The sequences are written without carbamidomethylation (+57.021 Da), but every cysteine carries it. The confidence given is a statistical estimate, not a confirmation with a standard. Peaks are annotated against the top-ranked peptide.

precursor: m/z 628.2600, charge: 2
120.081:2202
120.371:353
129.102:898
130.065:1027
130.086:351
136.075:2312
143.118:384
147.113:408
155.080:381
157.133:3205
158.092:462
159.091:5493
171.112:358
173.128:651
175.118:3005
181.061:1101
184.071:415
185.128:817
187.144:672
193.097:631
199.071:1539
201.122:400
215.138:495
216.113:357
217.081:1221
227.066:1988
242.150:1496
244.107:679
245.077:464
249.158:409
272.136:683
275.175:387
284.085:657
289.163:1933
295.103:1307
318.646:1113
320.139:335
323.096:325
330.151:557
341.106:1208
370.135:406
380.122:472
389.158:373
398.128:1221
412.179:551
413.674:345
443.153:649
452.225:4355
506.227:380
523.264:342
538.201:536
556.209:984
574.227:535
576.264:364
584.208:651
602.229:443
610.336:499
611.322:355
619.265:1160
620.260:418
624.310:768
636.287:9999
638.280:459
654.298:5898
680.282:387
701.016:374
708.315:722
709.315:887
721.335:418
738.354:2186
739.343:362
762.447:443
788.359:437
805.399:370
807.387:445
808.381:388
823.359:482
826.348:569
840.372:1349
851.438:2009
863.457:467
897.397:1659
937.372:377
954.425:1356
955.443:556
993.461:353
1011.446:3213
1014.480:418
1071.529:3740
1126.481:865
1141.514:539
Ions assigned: y1 +R at 175.118, y2 +N at 289.163, y3 +Y at 452.225, y4 +W(+15.99) at 654.298, y5 +W at 840.372, y6 +G at 897.397, y7 +G at 954.425, y8 +G at 1011.446, y8^2 at 506.227, y9 +D at 1126.481, b2 +ED at 245.077, b6 at 602.229, y1-NH3 at 158.092, y2-NH3 at 272.136, y4-H2O at 636.287, y5-NH3 at 823.359, y5-NH3^2 at 412.179, b2-H2O at 227.066, b3-H2O at 284.085, b4-H2O at 341.106, b5-H2O at 398.128, b6-H2O at 584.208, a2 at 217.081, a6 at 574.227, precursor-H2O^2 at 619.265, int GW-CO at 216.113, int GW at 244.107, imm Y at 136.075, imm W at 159.091
Candidates, best first:
1) EDGGGWW(+15.99)YNR: 90%
Chemical formula: C56H70N16O18
Precursor mass error: +0.0 ppm
Share of listed intensity explained: 54%
Bond coverage: 9 of 9
Organism: Homo sapiens

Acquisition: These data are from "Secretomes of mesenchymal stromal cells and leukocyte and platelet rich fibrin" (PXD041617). organism=Homo sapiens. Digest: trypsin. Setup: LTQ Orbitrap Elite, HCD.